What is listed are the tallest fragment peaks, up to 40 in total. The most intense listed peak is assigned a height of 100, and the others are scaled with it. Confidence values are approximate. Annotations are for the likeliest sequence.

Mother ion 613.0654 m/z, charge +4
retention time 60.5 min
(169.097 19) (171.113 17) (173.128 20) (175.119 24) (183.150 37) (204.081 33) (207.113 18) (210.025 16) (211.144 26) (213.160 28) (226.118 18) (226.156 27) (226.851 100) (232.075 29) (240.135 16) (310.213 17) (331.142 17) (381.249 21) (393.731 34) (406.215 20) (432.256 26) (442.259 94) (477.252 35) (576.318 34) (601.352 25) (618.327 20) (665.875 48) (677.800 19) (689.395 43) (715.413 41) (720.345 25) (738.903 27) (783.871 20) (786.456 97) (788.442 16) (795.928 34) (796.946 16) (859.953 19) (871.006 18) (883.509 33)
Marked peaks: {"y3 +C[Carbamidomethyl]VK": 406.215, "y4 +A": 477.252, "y5 +V": 576.318, "y6 +L": 689.395, "y7 +P": 786.456, "y7++": 393.731, "y8 +P": 883.509, "y8++": 442.259, "b2 +C[Carbamidomethyl]A": 232.075, "b14++": 783.871, "a2": 204.081, "internal-IVP": 310.213, "internal-VAC[Carbamidomethyl]": 331.142, "internal-IVPA": 381.249}
Hits:
* C[Carbamidomethyl]ASFRDSM[Oxidation]KSIVPAPPLVAC[Carbamidomethyl]VK, 0.90
PTMs: carbamidomethylation on C1, oxidation on M8 and carbamidomethylation on C20 | Calculated mass: 2448.2327 Da | Mass error: -0.1 ppm | Explained intensity: 43% | Bonds covered: 7 of 21 | Precursor neutral mass: 2448.232 Da | Residues the ladder does not order: C1-A2, S3-A14, C20-K22

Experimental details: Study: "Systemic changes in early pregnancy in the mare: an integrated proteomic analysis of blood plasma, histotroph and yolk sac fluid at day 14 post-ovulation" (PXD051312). Biological source: Equus caballus. Plasma lysed in Na2CO3 with inhibitors, sonicated, urea/thiourea denatured, reduced (DTT), alkylated (iodoacetamide), Lys-C/trypsin digested, lipids precipitated with formic acid, desalted; processed in batches of 12; LC-MS/MS on Orbitrap (Exactive Plus / Exploris 480). The proteins had been digested by trypsin. The method of fragmentation was HCD.